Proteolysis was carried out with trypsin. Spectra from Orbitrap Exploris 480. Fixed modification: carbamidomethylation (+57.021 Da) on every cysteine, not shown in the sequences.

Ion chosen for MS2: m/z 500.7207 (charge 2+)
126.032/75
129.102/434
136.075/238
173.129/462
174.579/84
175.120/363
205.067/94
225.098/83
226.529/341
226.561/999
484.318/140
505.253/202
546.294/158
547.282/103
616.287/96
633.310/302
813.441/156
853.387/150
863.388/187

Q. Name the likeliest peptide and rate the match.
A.
1. M(+15.99)GYQCAVR, near certain, 99%

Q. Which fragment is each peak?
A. 136.075 imm Y, 175.120 y1, 205.067 b2, 505.253 y4, 616.287 y5-NH3, 633.310 y5, 853.387 y7

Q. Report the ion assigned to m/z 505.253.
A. m/z 505.253 corresponds to y4, i.e. the last 4 residues (CAVR), charge 1+.

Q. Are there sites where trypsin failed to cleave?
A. Missed cleavages: none.